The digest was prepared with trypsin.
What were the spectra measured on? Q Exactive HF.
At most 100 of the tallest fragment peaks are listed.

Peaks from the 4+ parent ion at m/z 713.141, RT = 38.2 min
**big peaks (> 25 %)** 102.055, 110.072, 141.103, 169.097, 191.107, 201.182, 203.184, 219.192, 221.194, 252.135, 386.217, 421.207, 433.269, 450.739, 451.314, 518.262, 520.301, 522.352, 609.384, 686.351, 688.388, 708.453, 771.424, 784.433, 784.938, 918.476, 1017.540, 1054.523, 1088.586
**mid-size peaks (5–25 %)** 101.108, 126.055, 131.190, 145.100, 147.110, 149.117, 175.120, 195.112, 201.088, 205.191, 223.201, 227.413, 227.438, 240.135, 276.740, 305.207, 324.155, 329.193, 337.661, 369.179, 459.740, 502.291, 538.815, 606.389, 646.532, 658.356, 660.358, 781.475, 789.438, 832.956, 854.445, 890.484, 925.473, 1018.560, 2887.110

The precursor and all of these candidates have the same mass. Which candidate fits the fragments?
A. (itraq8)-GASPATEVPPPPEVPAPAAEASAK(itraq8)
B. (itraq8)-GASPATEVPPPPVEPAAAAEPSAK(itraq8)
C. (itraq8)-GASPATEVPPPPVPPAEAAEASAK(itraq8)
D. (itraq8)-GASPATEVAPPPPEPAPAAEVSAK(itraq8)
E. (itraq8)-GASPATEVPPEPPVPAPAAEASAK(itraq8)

D, peptide (itraq8)-GASPATEVAPPPPEPAPAAEVSAK(itraq8). Matches (b and y ions) = 10 for A, 10 for B, 10 for C, 14 for D and 9 for E.

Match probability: 99%
Annotated peaks: {"b7+": 918.476, "b3+": 520.301, "y1+": 451.314, "y3+": 609.384, "Imm-E": 102.055, "b5+": 688.388, "y2+": 522.352, "b9+": 1088.586, "int. PPPPE": 518.262, "b6-H2O+": 771.424, "b8+": 1017.540, "y13++ 13C": 784.938, "y13++": 784.433, "b2+": 433.269, "y4+": 708.453, "int. PPPE": 421.207, "int. PPE": 324.155, "int. APA": 240.135, "b3-H2O+": 502.291, "b6+": 789.438, "a7+": 890.484, "y14++": 832.956, "y8++": 538.815}